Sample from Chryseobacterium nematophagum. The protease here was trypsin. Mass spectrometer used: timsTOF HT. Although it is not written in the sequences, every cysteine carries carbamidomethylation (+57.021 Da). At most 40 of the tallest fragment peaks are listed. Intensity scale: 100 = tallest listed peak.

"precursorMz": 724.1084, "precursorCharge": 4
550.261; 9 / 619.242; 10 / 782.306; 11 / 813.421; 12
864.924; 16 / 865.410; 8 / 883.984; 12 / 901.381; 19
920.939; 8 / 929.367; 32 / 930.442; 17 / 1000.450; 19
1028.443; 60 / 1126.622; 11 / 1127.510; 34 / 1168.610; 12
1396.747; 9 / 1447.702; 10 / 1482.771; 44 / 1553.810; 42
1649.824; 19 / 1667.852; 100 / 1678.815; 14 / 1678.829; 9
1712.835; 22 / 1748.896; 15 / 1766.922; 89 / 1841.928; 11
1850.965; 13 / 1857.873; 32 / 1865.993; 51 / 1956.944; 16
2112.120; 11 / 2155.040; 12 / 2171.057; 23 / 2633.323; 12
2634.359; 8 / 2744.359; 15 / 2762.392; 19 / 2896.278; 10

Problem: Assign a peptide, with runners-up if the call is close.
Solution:
- MEDDKYFVVVNASNIDKDWNHILK: 99%

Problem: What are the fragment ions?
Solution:
1667.852	y14
1766.922	y15
1028.443	b8
1865.993	y16
1482.771	y12
1553.810	y13
1127.510	b9
929.367	b7
2762.392	y23
1649.824	y14-H2O
901.381	a7
1000.450	a8
1748.896	y15-H2O
2744.359	y23-H2O
1168.610	y9
2633.323	y22
2112.120	y18
782.306	b6
619.242	b5
920.939	b16^2

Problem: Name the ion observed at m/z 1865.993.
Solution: m/z 1865.993 is due to y16, that is, the last 16 residues (VVNASNIDKDWNHILK), charge 1+.